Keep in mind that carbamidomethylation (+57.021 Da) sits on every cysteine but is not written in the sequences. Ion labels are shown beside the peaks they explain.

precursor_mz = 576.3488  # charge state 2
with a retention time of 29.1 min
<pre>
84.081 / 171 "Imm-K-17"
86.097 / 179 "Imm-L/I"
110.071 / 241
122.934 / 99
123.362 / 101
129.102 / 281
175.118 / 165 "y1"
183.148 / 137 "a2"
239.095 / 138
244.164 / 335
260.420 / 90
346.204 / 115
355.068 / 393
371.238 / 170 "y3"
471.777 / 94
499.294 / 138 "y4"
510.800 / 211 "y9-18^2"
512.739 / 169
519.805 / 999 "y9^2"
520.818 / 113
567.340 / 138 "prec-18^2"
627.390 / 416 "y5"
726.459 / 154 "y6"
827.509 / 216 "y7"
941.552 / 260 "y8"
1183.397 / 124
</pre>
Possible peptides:
  LPNTVKQPVR (99%)
Explained intensity: 59%
Bonds covered: 8 of 9
Observed mass: 1150.683 Da
Stretches of unproven order: P8-V9

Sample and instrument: Source organism: Bacillus atrophaeus ATCC 9372. Recorded for this sample: strain: ATCC 9372; material: spores; extract: SDS-PAGE single band, trypsin digest. Enzymatic digestion was performed using trypsin. Note that the instrument was Q Exactive HF.